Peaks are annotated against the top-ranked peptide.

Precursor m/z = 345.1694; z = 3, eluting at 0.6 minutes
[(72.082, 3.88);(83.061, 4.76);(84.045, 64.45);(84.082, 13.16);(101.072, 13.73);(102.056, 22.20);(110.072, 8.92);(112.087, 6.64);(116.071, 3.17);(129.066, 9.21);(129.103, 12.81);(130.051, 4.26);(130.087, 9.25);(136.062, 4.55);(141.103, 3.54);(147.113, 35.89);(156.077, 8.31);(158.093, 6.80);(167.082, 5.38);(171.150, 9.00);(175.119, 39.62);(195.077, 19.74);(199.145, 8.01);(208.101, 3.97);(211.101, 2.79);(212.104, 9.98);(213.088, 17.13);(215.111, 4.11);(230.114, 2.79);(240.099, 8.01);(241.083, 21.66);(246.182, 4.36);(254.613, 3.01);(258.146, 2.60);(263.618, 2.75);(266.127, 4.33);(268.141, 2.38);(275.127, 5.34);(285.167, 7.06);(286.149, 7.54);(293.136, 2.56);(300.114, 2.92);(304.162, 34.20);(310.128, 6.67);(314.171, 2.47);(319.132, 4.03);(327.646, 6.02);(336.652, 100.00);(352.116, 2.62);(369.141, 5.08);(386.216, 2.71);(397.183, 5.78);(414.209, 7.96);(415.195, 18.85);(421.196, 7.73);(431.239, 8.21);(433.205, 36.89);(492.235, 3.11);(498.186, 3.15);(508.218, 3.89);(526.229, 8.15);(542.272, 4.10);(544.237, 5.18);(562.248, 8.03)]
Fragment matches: 156.077 y1 +H, 293.136 y2 +H, 421.196 y4 +GA, 211.101 y4++, 492.235 y5 +A, 285.167 b2 +RQ, 414.209 b3 +E, 542.272 b4 +Q, 275.127 y2-H2O, 268.141 b2-NH3, 397.183 b3-NH3, 386.216 a3, 84.045 E-H2O immonium, 101.072 Q immonium, 102.056 E immonium, 110.072 H immonium, 112.087 R-NH3 immonium
Assignment: RQEQAGAHH
Reliability: fairly high
Formula: C41H64N18O14
Cleavages seen: 6 of 8
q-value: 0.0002
From protein: Cytochrome c oxidase assembly factor 4 homolog, mitochondrial (COA4, Q9NYJ1)
Location: 79-87
Species: Homo sapiens

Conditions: Species of origin: Homo sapiens. The sample: time: 3 h; method: label-free. Cleaved with trypsin. The method of fragmentation was HCD.